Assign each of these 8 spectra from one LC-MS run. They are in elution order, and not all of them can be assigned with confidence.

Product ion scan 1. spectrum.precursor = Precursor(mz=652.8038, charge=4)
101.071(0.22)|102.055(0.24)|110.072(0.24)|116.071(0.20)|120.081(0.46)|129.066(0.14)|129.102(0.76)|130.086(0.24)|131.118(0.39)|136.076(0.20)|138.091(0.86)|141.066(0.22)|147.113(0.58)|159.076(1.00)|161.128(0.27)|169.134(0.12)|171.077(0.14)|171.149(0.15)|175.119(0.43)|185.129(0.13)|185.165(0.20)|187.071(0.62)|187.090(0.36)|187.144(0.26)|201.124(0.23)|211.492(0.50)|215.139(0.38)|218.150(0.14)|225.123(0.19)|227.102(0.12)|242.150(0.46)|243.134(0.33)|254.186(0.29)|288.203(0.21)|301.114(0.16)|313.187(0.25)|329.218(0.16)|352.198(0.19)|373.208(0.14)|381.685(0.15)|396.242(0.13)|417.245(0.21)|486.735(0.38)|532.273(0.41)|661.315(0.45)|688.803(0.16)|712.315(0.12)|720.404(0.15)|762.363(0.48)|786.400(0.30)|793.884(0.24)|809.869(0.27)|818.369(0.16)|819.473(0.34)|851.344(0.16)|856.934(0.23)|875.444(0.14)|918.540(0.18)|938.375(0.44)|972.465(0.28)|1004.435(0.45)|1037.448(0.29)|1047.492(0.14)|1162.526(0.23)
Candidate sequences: none found
Precursor neutral mass: 2607.186 Da

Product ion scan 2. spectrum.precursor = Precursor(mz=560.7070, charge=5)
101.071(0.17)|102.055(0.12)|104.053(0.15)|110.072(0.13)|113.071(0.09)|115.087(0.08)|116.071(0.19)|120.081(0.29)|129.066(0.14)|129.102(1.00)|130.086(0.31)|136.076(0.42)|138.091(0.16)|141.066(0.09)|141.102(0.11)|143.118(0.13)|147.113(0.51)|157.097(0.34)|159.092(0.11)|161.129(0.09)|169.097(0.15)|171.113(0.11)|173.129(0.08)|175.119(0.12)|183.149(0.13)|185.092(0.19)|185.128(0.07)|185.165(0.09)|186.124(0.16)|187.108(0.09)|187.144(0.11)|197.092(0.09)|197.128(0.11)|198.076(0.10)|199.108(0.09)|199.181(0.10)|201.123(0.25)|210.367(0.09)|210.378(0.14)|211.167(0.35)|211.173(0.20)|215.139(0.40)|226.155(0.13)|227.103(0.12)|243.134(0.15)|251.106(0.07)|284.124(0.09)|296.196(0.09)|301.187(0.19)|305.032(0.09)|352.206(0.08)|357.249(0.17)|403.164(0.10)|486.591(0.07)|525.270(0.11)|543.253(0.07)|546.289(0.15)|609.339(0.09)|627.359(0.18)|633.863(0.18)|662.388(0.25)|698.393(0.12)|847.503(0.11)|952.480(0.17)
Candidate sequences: unidentified
Precursor neutral mass: 2798.499 Da

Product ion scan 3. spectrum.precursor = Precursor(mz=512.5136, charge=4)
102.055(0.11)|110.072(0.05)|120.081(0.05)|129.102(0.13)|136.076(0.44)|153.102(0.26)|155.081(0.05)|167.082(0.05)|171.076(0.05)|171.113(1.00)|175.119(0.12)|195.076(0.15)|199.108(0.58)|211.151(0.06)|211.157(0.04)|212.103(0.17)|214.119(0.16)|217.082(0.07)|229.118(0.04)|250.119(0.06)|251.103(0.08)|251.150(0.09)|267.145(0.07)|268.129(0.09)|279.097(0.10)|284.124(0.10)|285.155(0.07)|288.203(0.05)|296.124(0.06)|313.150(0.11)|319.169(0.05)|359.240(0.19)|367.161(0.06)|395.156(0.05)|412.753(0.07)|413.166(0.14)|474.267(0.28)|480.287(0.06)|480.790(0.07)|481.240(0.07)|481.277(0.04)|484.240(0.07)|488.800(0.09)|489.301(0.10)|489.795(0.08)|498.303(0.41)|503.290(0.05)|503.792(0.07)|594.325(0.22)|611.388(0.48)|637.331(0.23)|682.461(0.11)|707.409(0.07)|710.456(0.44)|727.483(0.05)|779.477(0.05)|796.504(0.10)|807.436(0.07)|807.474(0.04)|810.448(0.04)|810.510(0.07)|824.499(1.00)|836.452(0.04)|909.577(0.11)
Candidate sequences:
1. IHTELIETDSTGLYDALR - confident, 99%
Molecular formula: C89H143N23O32
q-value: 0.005
Precursor neutral mass: 2046.025 Da
Peak identities: 175.119 is y1, 288.203 is y2, 359.240 is y3, 474.267 is y4, 637.331 is y5, 319.169 is y5^2, 807.436 is y7, 484.240 is y17^4, 251.150 is b2, 481.240 is b4, 594.325 is b5, 707.409 is b6, 836.452 is b7, 102.055 is imm(E), 110.072 is imm(H), 136.076 is imm(Y)

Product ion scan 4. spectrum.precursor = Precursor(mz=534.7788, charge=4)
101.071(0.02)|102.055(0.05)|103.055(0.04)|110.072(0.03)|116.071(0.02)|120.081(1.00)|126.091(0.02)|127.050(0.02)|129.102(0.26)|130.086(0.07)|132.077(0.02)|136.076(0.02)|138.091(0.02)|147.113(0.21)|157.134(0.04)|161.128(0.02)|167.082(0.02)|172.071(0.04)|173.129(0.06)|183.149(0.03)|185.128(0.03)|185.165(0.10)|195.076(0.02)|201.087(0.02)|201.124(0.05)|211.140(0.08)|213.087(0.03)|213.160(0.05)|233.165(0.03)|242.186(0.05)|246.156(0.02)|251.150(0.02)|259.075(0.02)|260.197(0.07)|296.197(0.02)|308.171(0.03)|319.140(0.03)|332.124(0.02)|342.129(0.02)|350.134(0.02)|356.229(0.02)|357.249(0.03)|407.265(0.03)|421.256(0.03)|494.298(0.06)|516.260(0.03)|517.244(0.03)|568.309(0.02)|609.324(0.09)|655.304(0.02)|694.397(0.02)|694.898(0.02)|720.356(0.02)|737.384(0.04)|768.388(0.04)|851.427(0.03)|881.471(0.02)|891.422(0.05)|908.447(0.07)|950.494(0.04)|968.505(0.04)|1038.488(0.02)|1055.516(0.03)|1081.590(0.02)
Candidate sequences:
1. LKNPDEALSLFGNQDSFLK - confident, 99%
Molecular formula: C96H150N24O31
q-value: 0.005
Precursor neutral mass: 2135.086 Da
Peak identities: 147.113 is y1, 260.197 is y2, 407.265 is y3, 494.298 is y4, 609.324 is y5, 737.384 is y6, 851.427 is y7, 908.447 is y8, 1055.516 is y9, 242.186 is b2, 356.229 is b3, 568.309 is b5, 768.388 is b7, 881.471 is b8, 968.505 is b9, 1081.590 is b10, 129.102 is y1-H2O, 130.086 is y1-NH3, 720.356 is y6-NH3, 891.422 is y8-NH3, 1038.488 is y9-NH3, 950.494 is b9-H2O, 157.134 is AL-CO internal, 172.071 is GN internal, 173.129 is LS-CO internal, 185.128 is AL internal, 201.087 is EA internal, 201.124 is LS internal, 213.087 is PD internal, 319.140 is FGN internal, 332.124 is DSF-H2O internal, 342.129 is PDE internal, 350.134 is DSF internal, 101.071 is imm(Q), 102.055 is imm(E), 120.081 is imm(F)

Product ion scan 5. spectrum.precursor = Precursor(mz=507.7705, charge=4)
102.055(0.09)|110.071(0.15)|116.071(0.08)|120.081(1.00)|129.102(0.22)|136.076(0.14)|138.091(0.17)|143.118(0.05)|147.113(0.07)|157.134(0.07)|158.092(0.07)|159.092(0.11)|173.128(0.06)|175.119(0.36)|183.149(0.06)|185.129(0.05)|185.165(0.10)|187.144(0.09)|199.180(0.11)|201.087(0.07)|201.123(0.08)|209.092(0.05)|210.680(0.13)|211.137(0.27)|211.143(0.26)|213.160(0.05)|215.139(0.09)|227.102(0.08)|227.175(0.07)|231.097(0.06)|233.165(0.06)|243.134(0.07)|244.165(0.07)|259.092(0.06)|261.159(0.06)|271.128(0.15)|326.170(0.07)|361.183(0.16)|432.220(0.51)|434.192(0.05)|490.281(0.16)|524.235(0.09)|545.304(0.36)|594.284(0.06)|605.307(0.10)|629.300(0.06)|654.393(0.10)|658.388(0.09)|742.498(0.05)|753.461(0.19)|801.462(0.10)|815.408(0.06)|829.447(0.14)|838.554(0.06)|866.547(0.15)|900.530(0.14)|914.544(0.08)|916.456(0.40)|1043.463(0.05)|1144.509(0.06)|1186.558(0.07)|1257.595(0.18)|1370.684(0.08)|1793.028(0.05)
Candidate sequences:
1. LTEEEIREADAIIIAADR - probable, 90%
Molecular formula: C86H146N24O32
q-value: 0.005
Precursor neutral mass: 2027.053 Da
Peak identities: 175.119 is y1, 361.183 is y3, 432.220 is y4, 545.304 is y5, 658.388 is y6, 215.139 is b2, 1186.558 is b10, 1257.595 is b11, 629.300 is b11^2, 1370.684 is b12, 158.092 is y1-NH3, 753.461 is y7-H2O, 326.170 is b3-H2O, 187.144 is a2, 102.055 is imm(E)

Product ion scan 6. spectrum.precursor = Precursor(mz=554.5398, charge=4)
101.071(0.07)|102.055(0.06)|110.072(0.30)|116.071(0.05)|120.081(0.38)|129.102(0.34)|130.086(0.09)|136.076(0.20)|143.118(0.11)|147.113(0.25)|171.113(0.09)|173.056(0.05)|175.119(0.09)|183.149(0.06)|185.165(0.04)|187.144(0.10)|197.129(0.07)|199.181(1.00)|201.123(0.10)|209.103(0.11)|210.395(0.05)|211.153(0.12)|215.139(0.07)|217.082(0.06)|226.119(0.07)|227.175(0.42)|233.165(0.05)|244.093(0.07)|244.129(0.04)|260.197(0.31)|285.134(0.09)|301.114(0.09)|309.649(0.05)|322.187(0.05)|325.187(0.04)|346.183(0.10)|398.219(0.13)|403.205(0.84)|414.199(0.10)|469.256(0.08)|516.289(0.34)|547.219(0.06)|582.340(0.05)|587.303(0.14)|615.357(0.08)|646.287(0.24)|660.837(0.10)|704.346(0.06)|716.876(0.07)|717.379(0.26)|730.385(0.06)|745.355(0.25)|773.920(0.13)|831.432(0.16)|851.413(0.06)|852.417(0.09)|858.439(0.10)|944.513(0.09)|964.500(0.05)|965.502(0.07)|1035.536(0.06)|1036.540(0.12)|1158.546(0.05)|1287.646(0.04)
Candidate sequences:
1. KEDC[+71.0371]VVIGDQLLTDVLGGNR - probable, 90%
Precursor neutral mass: 2214.130 Da
Peak identities: 175.119 is y1, 346.183 is y3, 403.205 is y4, 516.289 is y5, 615.357 is y6, 730.385 is y7, 831.432 is y8, 944.513 is y9, 547.219 is b4, 646.287 is b5, 745.355 is b6, 858.439 is b7, 1158.546 is b10, 301.114 is GDQ internal, 414.199 is IGDQ internal, 101.071 is imm(Q), 102.055 is imm(E)

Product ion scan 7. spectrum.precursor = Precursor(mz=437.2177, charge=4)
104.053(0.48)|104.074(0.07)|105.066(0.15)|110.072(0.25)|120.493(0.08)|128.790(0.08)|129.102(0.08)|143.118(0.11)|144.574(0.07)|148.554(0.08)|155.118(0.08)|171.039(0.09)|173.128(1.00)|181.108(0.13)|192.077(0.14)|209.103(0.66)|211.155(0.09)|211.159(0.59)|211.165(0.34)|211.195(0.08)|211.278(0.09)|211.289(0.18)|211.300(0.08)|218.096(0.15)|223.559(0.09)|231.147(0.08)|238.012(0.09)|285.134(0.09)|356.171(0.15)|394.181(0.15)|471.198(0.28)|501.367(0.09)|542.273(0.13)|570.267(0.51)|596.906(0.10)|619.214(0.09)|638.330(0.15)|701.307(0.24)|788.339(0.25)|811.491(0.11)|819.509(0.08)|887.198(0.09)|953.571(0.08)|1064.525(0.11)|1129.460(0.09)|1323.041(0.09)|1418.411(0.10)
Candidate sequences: not identified
Precursor neutral mass: 1744.842 Da

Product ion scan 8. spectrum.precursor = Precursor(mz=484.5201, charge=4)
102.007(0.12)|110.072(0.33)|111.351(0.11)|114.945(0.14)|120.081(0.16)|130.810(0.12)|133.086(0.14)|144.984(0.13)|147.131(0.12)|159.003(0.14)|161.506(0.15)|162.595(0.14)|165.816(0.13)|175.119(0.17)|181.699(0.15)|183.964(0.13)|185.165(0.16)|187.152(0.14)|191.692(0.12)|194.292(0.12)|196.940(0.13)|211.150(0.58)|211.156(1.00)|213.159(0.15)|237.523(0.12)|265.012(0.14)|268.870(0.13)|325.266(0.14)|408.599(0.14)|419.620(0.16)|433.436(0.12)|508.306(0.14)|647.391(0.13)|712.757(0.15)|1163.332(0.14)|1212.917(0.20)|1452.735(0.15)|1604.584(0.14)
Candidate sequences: none found
Precursor neutral mass: 1934.051 Da

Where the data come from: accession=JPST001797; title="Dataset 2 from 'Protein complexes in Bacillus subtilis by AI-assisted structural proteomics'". The sample originates from Bacillus subtilis subsp. subtilis str. 168. Experimental condition: strain: 168; material: cell debris (insoluble fraction); treatment: in-cell crosslinking with DSSO; fraction: SCX 6, SEC 8. The protease here was trypsin. Data were collected on Q Exactive HF.